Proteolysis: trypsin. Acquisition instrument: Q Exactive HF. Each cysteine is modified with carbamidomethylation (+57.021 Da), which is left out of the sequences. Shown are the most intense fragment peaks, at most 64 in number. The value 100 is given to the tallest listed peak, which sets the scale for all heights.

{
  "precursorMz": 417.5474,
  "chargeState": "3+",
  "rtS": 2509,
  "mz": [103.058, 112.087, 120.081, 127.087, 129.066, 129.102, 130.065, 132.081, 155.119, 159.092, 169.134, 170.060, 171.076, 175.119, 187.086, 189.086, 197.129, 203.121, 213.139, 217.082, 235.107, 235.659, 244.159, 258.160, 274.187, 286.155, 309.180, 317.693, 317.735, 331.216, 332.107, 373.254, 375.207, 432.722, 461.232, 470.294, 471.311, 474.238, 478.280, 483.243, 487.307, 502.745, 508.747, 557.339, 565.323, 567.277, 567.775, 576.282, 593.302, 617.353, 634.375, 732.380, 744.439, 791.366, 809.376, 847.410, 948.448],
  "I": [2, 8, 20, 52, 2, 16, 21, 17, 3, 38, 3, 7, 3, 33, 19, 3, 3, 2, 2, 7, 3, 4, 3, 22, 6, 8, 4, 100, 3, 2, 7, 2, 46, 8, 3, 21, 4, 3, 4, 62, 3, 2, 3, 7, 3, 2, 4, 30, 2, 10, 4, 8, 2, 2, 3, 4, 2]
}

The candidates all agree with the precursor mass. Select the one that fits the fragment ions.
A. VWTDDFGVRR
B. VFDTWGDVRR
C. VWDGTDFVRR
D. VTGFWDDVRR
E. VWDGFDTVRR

Option A, VWTDDFGVRR. The b and y ions that match come to 11 for A, 4 for B, 5 for C, 3 for D and 5 for E.

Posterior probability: 0.99
Interpreted peaks:
ion	m/z
imm R-NH3	112.087
imm F	120.081
imm W	159.092
y1	175.119
int. TD-CO	189.086
int. TD	217.082
y4++	244.159
a2	258.160
b2	286.155
y5-NH3++	309.180
y5++	317.693
y2	331.216
int. TDD	332.107
y6++	375.207
y7++	432.722
y8-H2O++	474.238
y8++	483.243
y4	487.307
y9-H2O++	567.277
y9-NH3++	567.775
y9++	576.282
y5-NH3	617.353
y5	634.375
y6-NH3	732.380
y7-NH3	847.410
y8-NH3	948.448